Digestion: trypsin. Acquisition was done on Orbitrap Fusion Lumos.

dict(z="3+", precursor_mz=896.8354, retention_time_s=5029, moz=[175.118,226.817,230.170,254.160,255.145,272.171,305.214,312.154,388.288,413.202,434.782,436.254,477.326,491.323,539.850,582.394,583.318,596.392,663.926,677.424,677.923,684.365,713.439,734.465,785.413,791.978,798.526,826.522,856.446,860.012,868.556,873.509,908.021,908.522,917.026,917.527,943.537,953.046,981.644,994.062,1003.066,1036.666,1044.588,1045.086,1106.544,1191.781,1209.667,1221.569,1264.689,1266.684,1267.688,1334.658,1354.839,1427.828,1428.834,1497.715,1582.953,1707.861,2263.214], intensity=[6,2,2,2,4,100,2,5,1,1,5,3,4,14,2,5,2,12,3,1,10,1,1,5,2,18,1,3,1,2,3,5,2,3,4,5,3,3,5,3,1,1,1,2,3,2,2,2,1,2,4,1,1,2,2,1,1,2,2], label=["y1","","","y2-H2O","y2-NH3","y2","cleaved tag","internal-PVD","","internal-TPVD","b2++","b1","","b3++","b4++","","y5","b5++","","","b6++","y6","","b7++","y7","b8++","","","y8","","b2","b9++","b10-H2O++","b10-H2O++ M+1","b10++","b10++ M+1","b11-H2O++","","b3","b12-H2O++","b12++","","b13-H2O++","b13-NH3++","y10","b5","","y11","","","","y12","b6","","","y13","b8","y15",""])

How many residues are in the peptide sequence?
Residues: 18.

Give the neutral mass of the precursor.
It is 2687.484 Da, since (m/z − 1.00728) × 3 gives that value.

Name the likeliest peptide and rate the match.
[TMTpro]-MK[TMTpro]LPIYLDYSATTPVDPR
Confidence in the match: very high, 99%
Runners-up: n/a

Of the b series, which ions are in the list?
b1, b2, b3, b4, b5, b6, b7, b8, b9, b10 and b12.

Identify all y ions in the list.
y1, y2, y5, y6, y7, y8, y10, y11, y12, y13 and y15.

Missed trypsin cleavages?
1, on the C-terminal side of K2.

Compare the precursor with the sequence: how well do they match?
The expected m/z is 896.8357, making the error -0.4 ppm.